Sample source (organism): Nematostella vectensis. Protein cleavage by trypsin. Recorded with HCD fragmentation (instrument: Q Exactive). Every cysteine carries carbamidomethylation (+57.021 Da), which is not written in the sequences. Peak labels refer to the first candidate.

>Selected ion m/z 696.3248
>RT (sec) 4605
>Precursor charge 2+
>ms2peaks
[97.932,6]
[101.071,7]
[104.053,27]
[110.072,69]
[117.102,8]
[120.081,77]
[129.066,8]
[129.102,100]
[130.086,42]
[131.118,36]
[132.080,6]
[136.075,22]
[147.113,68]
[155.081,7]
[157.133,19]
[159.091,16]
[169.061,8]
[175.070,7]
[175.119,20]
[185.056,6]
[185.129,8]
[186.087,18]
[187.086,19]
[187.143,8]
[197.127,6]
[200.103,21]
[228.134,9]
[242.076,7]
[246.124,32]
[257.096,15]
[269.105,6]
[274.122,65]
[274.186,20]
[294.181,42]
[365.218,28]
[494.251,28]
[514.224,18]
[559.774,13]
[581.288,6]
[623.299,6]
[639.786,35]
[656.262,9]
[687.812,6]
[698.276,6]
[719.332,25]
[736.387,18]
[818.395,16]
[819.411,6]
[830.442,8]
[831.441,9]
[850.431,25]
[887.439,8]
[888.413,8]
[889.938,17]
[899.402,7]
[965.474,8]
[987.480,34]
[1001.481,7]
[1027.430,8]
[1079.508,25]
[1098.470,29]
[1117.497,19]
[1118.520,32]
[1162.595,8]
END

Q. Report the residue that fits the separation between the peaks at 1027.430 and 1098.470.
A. The peaks are 71.040 apart, matching alanine (A) with residue mass 71.037.

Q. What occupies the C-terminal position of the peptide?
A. Lysine (K)

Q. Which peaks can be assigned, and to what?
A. imm. M 104.053, imm. H 110.072, imm. F 120.081, y1-H2O 129.102, y1-NH3 130.086, y1 147.113, int(NI) 228.134, a2 246.124, int(MH) 269.105, b2 274.122, y2 294.181, y3 365.218, y8++ 494.251, b8++ 514.224, y9++ 559.774, y5 623.299, y10++ 639.786, b5 656.262, p-NH3++ 687.812, y6 736.387, y7 850.431, y8 987.480, b8 1027.430, b9 1098.470, y9 1118.520

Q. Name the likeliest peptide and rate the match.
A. {"LCMHNIEEAFK": 0.99}

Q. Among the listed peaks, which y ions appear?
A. y1, y2, y3, y5, y6, y7, y8, y9 and y10.

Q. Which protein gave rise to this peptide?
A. Thymus-specific serine protease (NEMVEDRAFT_v1g175585, A7SYK4), residues 239 to 249.

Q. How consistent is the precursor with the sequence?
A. The error is -1.6 ppm, given a calculated m/z of 696.3259.

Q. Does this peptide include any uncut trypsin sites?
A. Zero missed sites.